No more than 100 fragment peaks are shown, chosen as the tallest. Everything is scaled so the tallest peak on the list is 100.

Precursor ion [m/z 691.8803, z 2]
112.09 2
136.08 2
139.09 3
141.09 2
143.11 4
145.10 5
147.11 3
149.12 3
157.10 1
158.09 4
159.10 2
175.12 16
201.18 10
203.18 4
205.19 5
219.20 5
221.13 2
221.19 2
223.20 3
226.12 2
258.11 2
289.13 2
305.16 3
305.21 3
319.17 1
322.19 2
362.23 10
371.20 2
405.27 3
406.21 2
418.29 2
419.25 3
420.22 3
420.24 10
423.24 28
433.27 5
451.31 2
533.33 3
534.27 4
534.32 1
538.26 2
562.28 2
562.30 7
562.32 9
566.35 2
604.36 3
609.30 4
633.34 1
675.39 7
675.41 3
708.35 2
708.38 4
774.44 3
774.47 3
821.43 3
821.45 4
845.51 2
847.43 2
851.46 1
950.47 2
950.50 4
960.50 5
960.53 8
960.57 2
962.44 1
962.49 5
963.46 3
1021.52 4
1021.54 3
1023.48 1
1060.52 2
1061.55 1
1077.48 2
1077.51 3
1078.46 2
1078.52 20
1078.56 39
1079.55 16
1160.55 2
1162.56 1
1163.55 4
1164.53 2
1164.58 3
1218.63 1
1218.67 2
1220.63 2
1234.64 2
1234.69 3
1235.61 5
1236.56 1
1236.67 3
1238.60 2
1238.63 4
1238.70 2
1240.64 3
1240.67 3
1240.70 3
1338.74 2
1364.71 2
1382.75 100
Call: [iTRAQ8plex]-GAEIVADTFR (confidence 99%)
Modifications: an iTRAQ 8-plex tag on the N-terminus
Formula: C54[13C]7H99N16[15N]O19
Monoisotopic mass: 1381.7508 Da
Explained intensity: 24%
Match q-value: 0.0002
From protein: DDAH family member 2, ADMA-independent (DDAH2, A0ABI7Y225)
Organism: Felis catus
Peak assignments:
- 423.24: y3
- 175.12: y1
- 362.23: b1
- 562.32: b3
- 960.53: b7
- 675.39: b4
- 433.27: b2
- 821.45: y7
- 609.30: y5
- 708.38: y6
- 950.50: y8
- 158.09: y1-NH3
- 1021.54: y9
- 305.16: y2-NH3
- 774.47: b5
- 405.27: a2
- 406.21: y3-NH3
- 845.51: b6
- 322.19: y2
- 538.26: y4
- 534.32: a3

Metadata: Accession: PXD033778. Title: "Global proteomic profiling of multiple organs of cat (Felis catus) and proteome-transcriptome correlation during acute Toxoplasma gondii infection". Sampled organism(s): Felis catus. Recorded for this sample: time: 7 days post-infection. The proteins underwent trypsin digestion. The instrument used was TripleTOF 5600.